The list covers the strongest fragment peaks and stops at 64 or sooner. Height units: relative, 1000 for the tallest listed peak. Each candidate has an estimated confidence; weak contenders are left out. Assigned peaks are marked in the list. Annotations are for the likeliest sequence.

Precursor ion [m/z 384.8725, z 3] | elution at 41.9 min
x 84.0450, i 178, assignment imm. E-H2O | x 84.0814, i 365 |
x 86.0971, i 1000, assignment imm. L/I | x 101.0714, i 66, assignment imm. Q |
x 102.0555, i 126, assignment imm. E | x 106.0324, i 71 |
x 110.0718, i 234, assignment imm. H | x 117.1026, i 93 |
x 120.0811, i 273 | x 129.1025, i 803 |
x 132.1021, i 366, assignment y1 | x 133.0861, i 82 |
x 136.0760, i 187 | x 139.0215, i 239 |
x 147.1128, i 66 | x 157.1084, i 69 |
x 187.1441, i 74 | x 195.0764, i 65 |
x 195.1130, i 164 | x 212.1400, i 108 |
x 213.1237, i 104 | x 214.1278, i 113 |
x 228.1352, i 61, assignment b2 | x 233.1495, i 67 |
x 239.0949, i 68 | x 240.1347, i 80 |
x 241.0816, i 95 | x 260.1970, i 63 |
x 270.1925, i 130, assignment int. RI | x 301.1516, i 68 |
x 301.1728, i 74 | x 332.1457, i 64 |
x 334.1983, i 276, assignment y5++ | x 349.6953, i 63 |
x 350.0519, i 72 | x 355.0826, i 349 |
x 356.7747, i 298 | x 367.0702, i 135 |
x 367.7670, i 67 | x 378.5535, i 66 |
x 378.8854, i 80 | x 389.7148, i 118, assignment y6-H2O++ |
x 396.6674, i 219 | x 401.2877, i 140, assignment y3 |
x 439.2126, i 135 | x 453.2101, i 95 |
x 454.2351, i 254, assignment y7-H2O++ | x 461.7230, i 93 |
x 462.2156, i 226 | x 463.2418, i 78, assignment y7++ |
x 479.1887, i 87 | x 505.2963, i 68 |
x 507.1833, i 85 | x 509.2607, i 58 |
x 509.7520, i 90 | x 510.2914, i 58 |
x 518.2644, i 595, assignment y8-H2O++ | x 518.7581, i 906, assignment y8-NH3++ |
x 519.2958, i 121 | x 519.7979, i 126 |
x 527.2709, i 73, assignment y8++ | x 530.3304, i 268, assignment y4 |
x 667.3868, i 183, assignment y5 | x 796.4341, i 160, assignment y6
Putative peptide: VQEEHERIL
Assignment confidence: secure, 99%
Modifications: none
Elemental formula: C49H81N15O17
Intensity explained: 46%
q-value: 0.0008
Source protein: Ras GTPase-activating-like protein IQGAP1 (IQGAP1, P46940)
Taxon: Homo sapiens
Neutral mass: 1151.596 Da

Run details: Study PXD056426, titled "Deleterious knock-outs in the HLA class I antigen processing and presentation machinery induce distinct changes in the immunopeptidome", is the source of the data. The sample comes from Homo sapiens. Sample conditions: strain: HAP1; material: cultured cells; extract: HLA class I immunopeptides (W6/32 immunoprecipitation). No enzymatic digestion preceded the measurement of these peptides. The spectra come from Q Exactive HF, and fragmentation was by HCD.